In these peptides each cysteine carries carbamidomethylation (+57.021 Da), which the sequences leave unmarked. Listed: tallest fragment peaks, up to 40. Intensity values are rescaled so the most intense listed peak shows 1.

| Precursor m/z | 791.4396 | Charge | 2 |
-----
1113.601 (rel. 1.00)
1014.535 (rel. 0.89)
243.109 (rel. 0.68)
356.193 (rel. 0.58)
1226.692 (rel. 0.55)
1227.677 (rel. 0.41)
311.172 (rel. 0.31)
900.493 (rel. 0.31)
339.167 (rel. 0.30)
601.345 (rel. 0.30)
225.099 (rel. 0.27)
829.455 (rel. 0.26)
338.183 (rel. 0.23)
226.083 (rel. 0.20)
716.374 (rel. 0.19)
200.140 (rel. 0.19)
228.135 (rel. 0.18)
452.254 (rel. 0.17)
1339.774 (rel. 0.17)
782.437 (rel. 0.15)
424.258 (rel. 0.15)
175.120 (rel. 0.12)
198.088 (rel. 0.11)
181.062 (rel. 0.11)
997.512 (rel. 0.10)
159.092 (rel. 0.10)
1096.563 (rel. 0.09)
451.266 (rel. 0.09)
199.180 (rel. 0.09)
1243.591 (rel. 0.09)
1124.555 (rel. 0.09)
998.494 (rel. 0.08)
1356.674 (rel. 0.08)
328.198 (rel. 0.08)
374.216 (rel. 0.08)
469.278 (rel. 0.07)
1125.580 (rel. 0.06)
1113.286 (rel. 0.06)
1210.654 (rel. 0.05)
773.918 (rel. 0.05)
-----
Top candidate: QNIIVNALDNIQAR - 0.99
Modifications: none
Bond coverage: 10 of 13
What each peak is:
-----
1113.601 (rel. 1.00) "y10"
1014.535 (rel. 0.89) "y9"
243.109 (rel. 0.68) "b2"
356.193 (rel. 0.58) "b3"
1226.692 (rel. 0.55) "y11"
1227.677 (rel. 0.41) "n/a"
311.172 (rel. 0.31) "n/a"
900.493 (rel. 0.31) "y8"
339.167 (rel. 0.30) "b3-NH3"
601.345 (rel. 0.30) "y5"
225.099 (rel. 0.27) "b2-H2O"
829.455 (rel. 0.26) "y7"
338.183 (rel. 0.23) "b3-H2O"
226.083 (rel. 0.20) "b2-NH3"
716.374 (rel. 0.19) "y6"
200.140 (rel. 0.19) "int(NI-CO)"
228.135 (rel. 0.18) "int(NI)"
452.254 (rel. 0.17) "b4-NH3"
1339.774 (rel. 0.17) "y12"
782.437 (rel. 0.15) "precursor-H2O++"
424.258 (rel. 0.15) "n/a"
175.120 (rel. 0.12) "y1"
198.088 (rel. 0.11) "n/a"
181.062 (rel. 0.11) "n/a"
997.512 (rel. 0.10) "y9-NH3"
159.092 (rel. 0.10) "n/a"
1096.563 (rel. 0.09) "n/a"
451.266 (rel. 0.09) "b4-H2O"
199.180 (rel. 0.09) "n/a"
1243.591 (rel. 0.09) "n/a"
1124.555 (rel. 0.09) "n/a"
998.494 (rel. 0.08) "n/a"
1356.674 (rel. 0.08) "n/a"
328.198 (rel. 0.08) "a3"
374.216 (rel. 0.08) "y3"
469.278 (rel. 0.07) "b4"
1125.580 (rel. 0.06) "n/a"
1113.286 (rel. 0.06) "n/a"
1210.654 (rel. 0.05) "n/a"
773.918 (rel. 0.05) "n/a"
-----

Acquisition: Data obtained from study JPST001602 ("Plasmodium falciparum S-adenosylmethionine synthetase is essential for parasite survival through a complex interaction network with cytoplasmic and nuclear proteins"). Biotin labelling (50 µM); streptavidin bead enrichment; SP3 tryptic digestion; nanoLC on HSS-T3 C18 with a 40-min gradient; Orbitrap Exploris 480 positive-mode DDA Top10; label-free quantification in MaxQuant; three technical replicates. Conditions of this sample: organism: Plasmodium falciparum; strain: NF54; extract: streptavidin pull-down of biotinylated proteins; method: nanoLC-MS/MS Orbitrap Exploris 480 DDA positive mode. Peptides were produced with trypsin as the protease. The technique used to fragment the peptides was HCD.